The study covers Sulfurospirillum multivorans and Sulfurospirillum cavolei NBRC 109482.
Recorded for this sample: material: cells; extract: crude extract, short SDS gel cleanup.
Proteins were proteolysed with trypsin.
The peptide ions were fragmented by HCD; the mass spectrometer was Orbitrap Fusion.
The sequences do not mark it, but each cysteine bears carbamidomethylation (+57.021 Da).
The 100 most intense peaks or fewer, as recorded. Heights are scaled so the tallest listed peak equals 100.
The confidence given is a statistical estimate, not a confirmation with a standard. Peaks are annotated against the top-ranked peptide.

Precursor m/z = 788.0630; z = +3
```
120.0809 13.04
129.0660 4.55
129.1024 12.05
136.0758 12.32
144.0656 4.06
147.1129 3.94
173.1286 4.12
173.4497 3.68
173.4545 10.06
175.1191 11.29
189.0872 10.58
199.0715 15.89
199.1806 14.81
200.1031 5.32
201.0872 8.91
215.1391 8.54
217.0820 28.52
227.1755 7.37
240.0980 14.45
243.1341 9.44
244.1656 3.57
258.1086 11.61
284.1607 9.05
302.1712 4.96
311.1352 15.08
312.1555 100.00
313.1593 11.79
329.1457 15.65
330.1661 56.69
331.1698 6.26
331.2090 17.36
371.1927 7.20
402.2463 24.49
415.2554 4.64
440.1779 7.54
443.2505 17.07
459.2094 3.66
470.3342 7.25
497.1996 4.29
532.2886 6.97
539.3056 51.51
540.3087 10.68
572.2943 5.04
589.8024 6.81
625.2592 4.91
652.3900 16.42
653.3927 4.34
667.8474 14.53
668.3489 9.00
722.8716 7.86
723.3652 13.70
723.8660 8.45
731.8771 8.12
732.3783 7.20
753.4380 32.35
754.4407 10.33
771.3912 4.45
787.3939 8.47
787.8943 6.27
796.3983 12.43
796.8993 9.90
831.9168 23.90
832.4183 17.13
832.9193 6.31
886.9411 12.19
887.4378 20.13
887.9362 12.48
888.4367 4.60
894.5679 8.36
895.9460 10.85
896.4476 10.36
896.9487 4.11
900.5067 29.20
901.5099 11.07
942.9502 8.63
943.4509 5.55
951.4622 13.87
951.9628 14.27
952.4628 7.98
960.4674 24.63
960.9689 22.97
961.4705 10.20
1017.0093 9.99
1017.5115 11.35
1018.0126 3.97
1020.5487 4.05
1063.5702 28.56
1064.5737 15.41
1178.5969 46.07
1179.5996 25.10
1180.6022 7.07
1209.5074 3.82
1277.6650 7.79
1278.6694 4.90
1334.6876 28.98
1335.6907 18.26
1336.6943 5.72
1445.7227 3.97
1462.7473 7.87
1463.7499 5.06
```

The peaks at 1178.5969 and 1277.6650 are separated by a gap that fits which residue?
The distance between the peaks is 99.0681, which fits the residue mass of valine (V), 99.0684.

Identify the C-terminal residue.
Arginine, i.e. R.

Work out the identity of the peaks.
m/z 175.1191: y1
m/z 331.2090: y3
m/z 402.2463: y4
m/z 539.3056: y5
m/z 652.3900: y6
m/z 753.4380: y7
m/z 900.5067: y8
m/z 1063.5702: y9
m/z 532.2886: y9 2+
m/z 1178.5969: y10
m/z 589.8024: y10 2+
m/z 1277.6650: y11
m/z 1334.6876: y12
m/z 667.8474: y12 2+
m/z 1462.7473: y13
m/z 731.8771: y13 2+
m/z 796.3983: y14 2+
m/z 831.9168: y15 2+
m/z 895.9460: y16 2+
m/z 960.4674: y17 2+
m/z 1017.0093: y18 2+
m/z 217.0820: b2
m/z 330.1661: b3
m/z 443.2505: b4
m/z 572.2943: b5
m/z 771.3912: b7
m/z 1445.7227: y13-NH3
m/z 722.8716: y13-H2O 2+
m/z 723.3652: y13-NH3 2+
m/z 886.9411: y16-H2O 2+
m/z 887.4378: y16-NH3 2+
m/z 951.4622: y17-H2O 2+
m/z 199.0715: b2-H2O
m/z 312.1555: b3-H2O
m/z 189.0872: a2
m/z 302.1712: a3
m/z 415.2554: a4
m/z 129.0660: internal AG
m/z 199.1806: internal LI-CO
m/z 200.1031: internal QA
m/z 201.0872: internal AE
m/z 215.1391: internal TL
m/z 227.1755: internal LI
m/z 240.0980: internal EQ-H2O
m/z 243.1341: internal IE
m/z 258.1086: internal EQ
m/z 311.1352: internal EQA-H2O
m/z 329.1457: internal EQA
m/z 371.1927: internal IEQ
m/z 120.0809: imm F
m/z 136.0758: imm Y
m/z 313.1593: b3-H2O isotope
m/z 331.1698: b3 isotope
m/z 540.3087: y5 isotope
m/z 653.3927: y6 isotope
m/z 668.3489: y12 2+ isotope
m/z 723.8660: y13-NH3 2+ isotope
m/z 732.3783: y13 2+ isotope
m/z 754.4407: y7 isotope
m/z 796.8993: y14 2+ isotope
m/z 832.4183: y15 2+ isotope
m/z 832.9193: y15 2+ 2nd isotope
m/z 887.9362: y16-NH3 2+ isotope
m/z 888.4367: y16-NH3 2+ 2nd isotope
m/z 896.4476: y16 2+ isotope
m/z 896.9487: y16 2+ 2nd isotope
m/z 901.5099: y8 isotope
m/z 951.9628: y17-H2O 2+ isotope
m/z 952.4628: y17-H2O 2+ 2nd isotope
m/z 960.9689: y17 2+ isotope
m/z 961.4705: y17 2+ 2nd isotope
m/z 1017.5115: y18 2+ isotope
m/z 1018.0126: y18 2+ 2nd isotope
m/z 1064.5737: y9 isotope
m/z 1179.5996: y10 isotope
m/z 1180.6022: y10 2nd isotope
m/z 1278.6694: y11 isotope
m/z 1335.6907: y12 isotope
m/z 1336.6943: y12 2nd isotope
m/z 1463.7499: y13 isotope

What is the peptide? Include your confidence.
DTLIEQAEQGVDYFTIHAGVR
P(correct): 0.99